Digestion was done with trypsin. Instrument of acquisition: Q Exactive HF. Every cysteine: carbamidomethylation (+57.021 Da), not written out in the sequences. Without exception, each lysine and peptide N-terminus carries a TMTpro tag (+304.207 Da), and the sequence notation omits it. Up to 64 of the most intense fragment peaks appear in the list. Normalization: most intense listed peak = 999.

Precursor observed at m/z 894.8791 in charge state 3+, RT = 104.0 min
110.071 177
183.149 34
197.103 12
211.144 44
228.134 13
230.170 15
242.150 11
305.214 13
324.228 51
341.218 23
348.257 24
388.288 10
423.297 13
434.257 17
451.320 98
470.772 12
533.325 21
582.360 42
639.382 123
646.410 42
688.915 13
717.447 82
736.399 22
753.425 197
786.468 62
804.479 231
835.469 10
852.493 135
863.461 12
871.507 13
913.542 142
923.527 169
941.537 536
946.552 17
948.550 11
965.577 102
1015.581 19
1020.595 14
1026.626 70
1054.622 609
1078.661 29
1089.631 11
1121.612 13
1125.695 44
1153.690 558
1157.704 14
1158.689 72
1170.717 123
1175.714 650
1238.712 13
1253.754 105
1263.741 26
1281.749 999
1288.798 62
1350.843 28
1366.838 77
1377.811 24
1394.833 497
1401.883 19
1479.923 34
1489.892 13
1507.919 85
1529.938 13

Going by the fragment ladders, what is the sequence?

A neutral mass of 2681.615 Da follows from the precursor at m/z 894.8791 with charge 3+.

The y series goes from the C-terminus, and its starting value is water plus a proton (19.018):
y1 451.320: +432.302 = K(+304.21)
y2 582.360: +131.040 = M
y3 639.382: +57.022 = G
y4 753.425: +114.043 = N
y5 852.493: +99.068 = V
y6 965.577: +113.084 = L/I
y7 1078.661: +113.084 = L/I
y8 1175.714: +97.053 = P
y9 1288.798: +113.084 = L/I
y10 1401.883: +113.085 = L/I
y11 1529.938: +128.055 = Q
Interval from the last y ion to the full peptide (MH+): 1152.68 = an unread stretch

Series: b; read from: N-terminus; start: a proton (1.007):
b1 434.257: +433.250 = E with the terminal +304.21
b2 533.325: +99.068 = V
b3 646.410: +113.085 = L/I
b4 717.447: +71.037 = A
b5 804.479: +87.032 = S
b6 941.537: +137.058 = H
b7 1054.622: +113.085 = L/I
b8 1153.690: +99.068 = V
b9 1281.749: +128.059 = Q
b10 1394.833: +113.084 = L/I
b11 1507.919: +113.086 = L/I

The match is the peptide EVLASHLVQLIPILVNGMK. Its calculated mass is 2681.616 Da. Telling L from I takes more than these masses.

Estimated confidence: firm
Marked peaks:
- 1281.749: b9
- 1175.714: y8
- 1054.622: b7
- 1153.690: b8
- 941.537: b6
- 1394.833: b10
- 804.479: b5
- 753.425: y4
- 110.071: imm(H)
- 923.527: b6-H2O
- 913.542: a6
- 852.493: y5
- 639.382: y3
- 1253.754: a9
- 965.577: y6
- 451.320: y1
- 1507.919: b11
- 717.447: b4
- 1366.838: a10
- 1158.689: y8-NH3
- 1026.626: a7
- 786.468: b5-H2O
- 1288.798: y9
- 324.228: internal LIP
- 1125.695: a8
- 211.144: internal IP
- 582.360: y2
- 646.410: b3
- 183.149: internal IP-CO
- 1479.923: a11
- 1078.661: y7
- 1263.741: b9-H2O
- 1377.811: b10-NH3
- 341.218: internal LVQ
- 736.399: y4-NH3
- 533.325: b2
- 1401.883: y10
- 434.257: b1
- 305.214: whole tag
- 1529.938: y11
- 228.134: internal VQ
- 423.297: internal PILV
- 688.915: b10-H2O^2
- 948.550: y6-NH3
- 242.150: internal QL
- 835.469: y5-NH3